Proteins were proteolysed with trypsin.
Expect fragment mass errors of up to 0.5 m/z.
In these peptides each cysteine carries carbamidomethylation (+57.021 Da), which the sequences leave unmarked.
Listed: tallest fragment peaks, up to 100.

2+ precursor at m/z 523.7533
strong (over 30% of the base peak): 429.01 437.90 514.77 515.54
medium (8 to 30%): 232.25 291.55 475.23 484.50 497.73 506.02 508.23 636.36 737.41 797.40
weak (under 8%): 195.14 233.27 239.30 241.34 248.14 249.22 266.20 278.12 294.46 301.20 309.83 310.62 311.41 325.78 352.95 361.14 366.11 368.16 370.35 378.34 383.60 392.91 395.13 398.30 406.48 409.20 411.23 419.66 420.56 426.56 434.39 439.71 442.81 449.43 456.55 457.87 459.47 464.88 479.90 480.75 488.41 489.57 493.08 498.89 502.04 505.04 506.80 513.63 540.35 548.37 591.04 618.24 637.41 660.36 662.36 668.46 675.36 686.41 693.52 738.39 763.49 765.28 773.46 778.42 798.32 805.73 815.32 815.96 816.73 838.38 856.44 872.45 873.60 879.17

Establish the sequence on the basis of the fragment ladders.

The precursor appears at m/z 523.7533 with charge 2+; its neutral mass is 1045.492 Da.

Beginning at water plus a proton (19.018), read the y ions from the C-terminus:
y2 232.25: +213.23 = maybe G + R, or N + V; order not shown
y3 361.14: +128.89 = E
y4 508.23: +147.09 = F
y5 636.36: +128.13 = K/Q
y6 737.41: +101.05 = T
From: last y ion; to: whole peptide (MH+); difference: 309.09 = a gap, not read here

For the b series, read from the N-terminus and start from a proton (1.007):
b? 411.23: +410.22 = a gap, not read here
b? 686.41: +275.18 = maybe C(+57.02) + D, or F + K/Q, or K/Q + M(+15.99); order not shown
b? 815.32: +128.91 = E
b? 872.45: +57.13 = G
Mass difference, last b ion to MH+ minus H2O: 156.04 = R

Putting the steps together: [309.09 Da]T(K/Q)FEGR. This is not a full sequence.

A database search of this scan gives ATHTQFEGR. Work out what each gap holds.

ATH accounts for the 309.09 gap (calc. 309.144).
Whole peptide: calculated 1045.494 Da, measured 1045.492.

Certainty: confident
Fragment annotation: y2 = 232.25, y3 = 361.14, b4 = 411.23, y7-H2O^2 = 429.01, y7^2 = 437.90, y4 = 508.23, precursor-H2O^2 = 514.77, y5-H2O = 618.24, y5 = 636.36, y5 iso1 = 637.41, b6 = 686.41, y6 = 737.41, y6 iso1 = 738.39, b7-H2O = 797.40, b7 = 815.32, b8 = 872.45, b8 iso1 = 873.60